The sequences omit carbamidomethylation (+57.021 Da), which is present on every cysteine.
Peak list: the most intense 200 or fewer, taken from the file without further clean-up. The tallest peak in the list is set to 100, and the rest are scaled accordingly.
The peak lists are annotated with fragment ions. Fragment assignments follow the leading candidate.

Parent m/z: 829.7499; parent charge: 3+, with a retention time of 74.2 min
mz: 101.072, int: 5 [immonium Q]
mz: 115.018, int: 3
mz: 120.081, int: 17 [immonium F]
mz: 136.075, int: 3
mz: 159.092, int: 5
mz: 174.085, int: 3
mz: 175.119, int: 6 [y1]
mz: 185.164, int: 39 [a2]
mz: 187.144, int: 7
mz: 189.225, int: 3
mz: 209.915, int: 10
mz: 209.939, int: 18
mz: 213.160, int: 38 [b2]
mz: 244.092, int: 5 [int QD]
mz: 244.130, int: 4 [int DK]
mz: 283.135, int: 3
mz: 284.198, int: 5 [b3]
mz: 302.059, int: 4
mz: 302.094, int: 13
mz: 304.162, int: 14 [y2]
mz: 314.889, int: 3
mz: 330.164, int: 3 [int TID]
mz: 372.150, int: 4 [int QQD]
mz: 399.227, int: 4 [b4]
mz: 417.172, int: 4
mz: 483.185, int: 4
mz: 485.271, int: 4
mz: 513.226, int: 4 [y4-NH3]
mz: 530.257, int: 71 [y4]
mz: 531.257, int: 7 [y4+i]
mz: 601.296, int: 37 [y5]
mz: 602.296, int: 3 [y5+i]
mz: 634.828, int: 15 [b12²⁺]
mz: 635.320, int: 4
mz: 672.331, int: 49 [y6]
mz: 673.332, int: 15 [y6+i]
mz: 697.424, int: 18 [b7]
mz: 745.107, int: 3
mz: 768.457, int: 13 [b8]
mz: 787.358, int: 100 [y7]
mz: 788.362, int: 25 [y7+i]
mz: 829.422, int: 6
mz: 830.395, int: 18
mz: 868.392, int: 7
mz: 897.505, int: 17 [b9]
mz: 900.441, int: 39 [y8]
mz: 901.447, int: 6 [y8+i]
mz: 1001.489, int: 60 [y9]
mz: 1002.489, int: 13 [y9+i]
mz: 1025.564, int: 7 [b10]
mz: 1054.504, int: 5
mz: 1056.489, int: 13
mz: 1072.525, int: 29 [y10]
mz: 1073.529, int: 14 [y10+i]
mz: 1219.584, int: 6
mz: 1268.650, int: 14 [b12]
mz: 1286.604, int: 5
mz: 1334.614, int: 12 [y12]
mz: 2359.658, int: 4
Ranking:
1. VLADKGLAEQQDFATIDAAPEER: 0.99
Mods: none | Chemical formula: C107H171N29O39 | Share of listed intensity explained: 81% | Cleavages seen: 18 of 22 | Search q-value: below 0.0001 | From protein: Elongation factor Tu (tuf, A0A3S6QPR2) | Species: Liquorilactobacillus hordei | Order not shown by the fragments: V1-L2, K5-L7, P20-E21

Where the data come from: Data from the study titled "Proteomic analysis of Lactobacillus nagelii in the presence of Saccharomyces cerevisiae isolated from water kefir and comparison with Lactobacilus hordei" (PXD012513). The sample: organism: Liquorilactobacillus hordei; strain: TMW 1.1822; material: whole culture cells; treatment: none (single culture); time: 10 hour; medium: water kefir medium. Cleavage enzyme: trypsin. Fragmentation: HCD; instrument: Q Exactive HF.